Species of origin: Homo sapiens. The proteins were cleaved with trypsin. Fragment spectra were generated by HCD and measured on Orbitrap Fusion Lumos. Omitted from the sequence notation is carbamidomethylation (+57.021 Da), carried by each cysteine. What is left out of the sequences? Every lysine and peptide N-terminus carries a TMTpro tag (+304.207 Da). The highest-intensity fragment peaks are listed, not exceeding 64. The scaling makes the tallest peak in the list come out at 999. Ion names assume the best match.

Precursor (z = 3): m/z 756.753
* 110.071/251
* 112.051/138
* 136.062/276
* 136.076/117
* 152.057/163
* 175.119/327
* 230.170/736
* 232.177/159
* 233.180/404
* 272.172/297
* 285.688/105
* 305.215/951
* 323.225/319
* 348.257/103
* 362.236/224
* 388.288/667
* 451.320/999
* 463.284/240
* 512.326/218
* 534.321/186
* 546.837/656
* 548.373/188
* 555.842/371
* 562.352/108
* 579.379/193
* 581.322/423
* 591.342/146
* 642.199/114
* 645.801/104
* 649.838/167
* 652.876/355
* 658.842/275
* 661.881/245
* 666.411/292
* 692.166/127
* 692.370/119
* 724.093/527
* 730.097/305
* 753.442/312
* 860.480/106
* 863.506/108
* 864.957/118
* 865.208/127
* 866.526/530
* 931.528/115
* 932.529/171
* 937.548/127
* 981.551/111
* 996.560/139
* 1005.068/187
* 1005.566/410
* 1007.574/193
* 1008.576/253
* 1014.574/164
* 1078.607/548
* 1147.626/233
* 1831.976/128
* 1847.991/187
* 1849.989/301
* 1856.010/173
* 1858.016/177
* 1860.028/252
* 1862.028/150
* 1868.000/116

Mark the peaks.
y1	451.32
y2	579.38
y3	666.41
y4	753.44
y5	866.53
y6	981.55
y7	1078.61
b1	362.24
b2	463.28
b3	534.32
b4	591.34
b5^2+	512.33
y2-17	562.35
y8-98	1147.63
b6-98^2+	546.84
b8-98^2+	652.88
b12-98^2+	860.48
prec-98^3+	724.09
tag ion	305.22

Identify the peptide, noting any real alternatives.
GTAGKS(+79.97)PDLSSQK
Match confidence: confident

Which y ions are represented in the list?
y1, y2, y3, y4, y5, y6 and y7.